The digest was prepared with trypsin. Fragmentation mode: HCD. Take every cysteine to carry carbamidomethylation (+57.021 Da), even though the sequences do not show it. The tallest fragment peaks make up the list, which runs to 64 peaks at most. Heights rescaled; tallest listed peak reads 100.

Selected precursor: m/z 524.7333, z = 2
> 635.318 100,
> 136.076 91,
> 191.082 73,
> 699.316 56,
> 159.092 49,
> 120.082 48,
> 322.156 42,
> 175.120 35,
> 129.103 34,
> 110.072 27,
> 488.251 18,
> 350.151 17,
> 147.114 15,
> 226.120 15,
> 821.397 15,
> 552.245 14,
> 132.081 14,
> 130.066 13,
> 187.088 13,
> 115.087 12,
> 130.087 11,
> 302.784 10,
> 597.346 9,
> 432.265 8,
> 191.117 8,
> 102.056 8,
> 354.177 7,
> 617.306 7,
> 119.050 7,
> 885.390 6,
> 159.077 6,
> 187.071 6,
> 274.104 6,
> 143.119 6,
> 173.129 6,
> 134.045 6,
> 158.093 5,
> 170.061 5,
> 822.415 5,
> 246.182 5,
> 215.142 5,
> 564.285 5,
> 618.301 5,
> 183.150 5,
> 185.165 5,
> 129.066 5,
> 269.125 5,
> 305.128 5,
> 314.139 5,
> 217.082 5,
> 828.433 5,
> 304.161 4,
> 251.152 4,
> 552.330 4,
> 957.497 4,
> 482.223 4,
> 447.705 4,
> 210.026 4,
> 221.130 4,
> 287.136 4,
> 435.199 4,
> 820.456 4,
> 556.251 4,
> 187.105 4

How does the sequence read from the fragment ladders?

Precursor record: m/z 524.7333 | charge 2+ | neutral mass 1047.452 Da.

y series from the C-terminal end, starting value H2O + H+ (19.018):
y1 175.120: +156.102 = R
y2 304.161: +129.041 = E
y4 552.245: +248.084 = a gap that may be M(+15.99) + T (this step gives no order)
y5 699.316: +147.071 = F
y6 885.390: +186.074 = W
How far from the last y ion to MH+? 163.07 = Y

That gives YWF[248.084]ER; these steps do not settle the rest.

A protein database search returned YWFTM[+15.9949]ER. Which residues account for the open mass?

248.084 = TM[+15.9949] (calculated 248.083)
Calculated mass 1047.448 Da; observed 1047.452 Da.

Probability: 0.99
Ion assignments:
| m/z | ion |
|---|---|
| 102.056 | Imm-E |
| 120.082 | Imm-F |
| 136.076 | Imm-Y |
| 158.093 | y1-NH3 |
| 159.092 | Imm-W |
| 175.120 | y1 |
| 287.136 | y2-NH3 |
| 304.161 | y2 |
| 322.156 | a2 |
| 350.151 | b2 |
| 488.251 | y4-CH4SO |
| 552.245 | y4 |
| 635.318 | y5-CH4SO |
| 699.316 | y5 |
| 821.397 | y6-CH4SO |
| 885.390 | y6 |